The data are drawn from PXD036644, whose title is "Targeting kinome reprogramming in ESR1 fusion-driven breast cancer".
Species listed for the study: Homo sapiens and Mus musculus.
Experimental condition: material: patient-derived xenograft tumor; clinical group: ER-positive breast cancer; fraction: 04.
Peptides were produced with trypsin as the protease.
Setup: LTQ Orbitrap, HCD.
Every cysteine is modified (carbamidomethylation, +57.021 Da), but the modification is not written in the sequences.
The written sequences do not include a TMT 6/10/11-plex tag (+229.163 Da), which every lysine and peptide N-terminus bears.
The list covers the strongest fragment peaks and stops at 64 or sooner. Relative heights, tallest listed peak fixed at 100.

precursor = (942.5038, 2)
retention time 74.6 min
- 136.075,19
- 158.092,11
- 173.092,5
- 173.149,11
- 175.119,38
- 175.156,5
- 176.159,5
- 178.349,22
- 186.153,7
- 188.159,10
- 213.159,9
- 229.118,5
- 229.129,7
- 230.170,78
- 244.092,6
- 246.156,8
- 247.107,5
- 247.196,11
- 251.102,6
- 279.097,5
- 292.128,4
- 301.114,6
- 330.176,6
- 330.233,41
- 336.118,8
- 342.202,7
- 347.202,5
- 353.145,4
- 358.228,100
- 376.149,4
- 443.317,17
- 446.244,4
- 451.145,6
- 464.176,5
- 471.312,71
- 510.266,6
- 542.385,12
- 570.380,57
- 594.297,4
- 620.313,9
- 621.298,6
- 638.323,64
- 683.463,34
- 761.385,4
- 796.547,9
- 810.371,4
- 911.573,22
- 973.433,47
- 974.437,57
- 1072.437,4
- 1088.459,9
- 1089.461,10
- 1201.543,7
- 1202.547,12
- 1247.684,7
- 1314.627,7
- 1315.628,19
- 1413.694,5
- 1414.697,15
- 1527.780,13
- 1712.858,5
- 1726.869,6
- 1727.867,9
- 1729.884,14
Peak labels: 175.119 (y1 +R), 246.156 (y2 +A), 347.202 (y3 +T), 510.266 (y4 +Y), 638.323 (y5 +Q), 810.371 (y7 +GD), 973.433 (y8 +Y), 1088.459 (y9 +D), 1201.543 (y10 +I), 1314.627 (y11 +L), 1413.694 (y12 +V), 358.228 (b1 +Q), 471.312 (b2 +L), 570.380 (b3 +V), 683.463 (b4 +L), 796.547 (b5 +I), 911.573 (b6 +D), 158.092 (y1-NH3), 229.129 (y2-NH3), 330.176 (y3-NH3), 620.313 (y5-H2O), 621.298 (y5-NH3), 330.233 (a1), 443.317 (a2), 542.385 (a3), 173.092 (int TA), 213.159 (int LV), 229.118 (int ID), 244.092 (int DQ), 251.102 (int DY-CO), 279.097 (int DY), 292.128 (int QY), 301.114 (int GDQ), 336.118 (int DYG), 342.202 (int LID), 451.145 (int DYGD), 464.176 (int YGDQ), 136.075 (immonium Y), 230.170 (intact tag), 974.437 (y8 iso1), 1089.461 (y9 iso1)
Sequences that fit:
- QLVLIDYGDQYTAR, 99%
Chemical formula: C82[13C]4H135N20[15N]O26
Mass error: -3.2 ppm
Intensity explained: 81%
Cleavages seen: 12 of 13
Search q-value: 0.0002
Measured neutral mass: 1882.993 Da